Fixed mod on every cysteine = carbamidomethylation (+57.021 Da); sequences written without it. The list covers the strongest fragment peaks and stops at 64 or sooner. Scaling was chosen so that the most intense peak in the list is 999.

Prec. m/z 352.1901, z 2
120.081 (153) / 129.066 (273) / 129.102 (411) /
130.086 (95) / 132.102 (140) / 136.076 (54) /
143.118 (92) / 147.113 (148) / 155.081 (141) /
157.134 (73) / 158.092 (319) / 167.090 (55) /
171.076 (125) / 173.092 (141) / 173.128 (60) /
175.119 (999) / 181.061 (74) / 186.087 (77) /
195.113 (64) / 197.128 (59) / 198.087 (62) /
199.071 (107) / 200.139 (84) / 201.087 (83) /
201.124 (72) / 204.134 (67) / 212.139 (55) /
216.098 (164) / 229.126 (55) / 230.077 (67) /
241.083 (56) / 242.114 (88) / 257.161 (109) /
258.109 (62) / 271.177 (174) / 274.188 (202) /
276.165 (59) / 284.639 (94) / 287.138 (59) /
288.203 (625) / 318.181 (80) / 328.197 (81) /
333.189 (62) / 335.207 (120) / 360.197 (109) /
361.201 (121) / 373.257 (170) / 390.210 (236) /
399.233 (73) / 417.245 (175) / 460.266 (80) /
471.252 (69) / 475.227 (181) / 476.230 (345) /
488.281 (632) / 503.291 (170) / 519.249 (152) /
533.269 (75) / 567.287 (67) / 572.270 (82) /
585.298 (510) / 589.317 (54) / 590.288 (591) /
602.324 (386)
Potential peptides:
1) AGASELR | 0.50
2) AGSAELR | 0.15
3) IAEAGSR | 0.15
Explained peaks (top candidate):
mz,ion
129.066,b2
158.092,y1-NH3
175.119,y1
198.087,int. GAS-H2O
216.098,int. GAS
271.177,y2-NH3
287.138,b4
288.203,y2
399.233,y3-H2O
417.245,y3

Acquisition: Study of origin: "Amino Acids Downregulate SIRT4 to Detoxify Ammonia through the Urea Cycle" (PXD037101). Sample organism: Mus musculus. Sample conditions: material: liver; extract: carbamyl-lysine peptide immunoenrichment. Peptides were produced with trypsin as the protease. Setup: Orbitrap Fusion Lumos, HCD.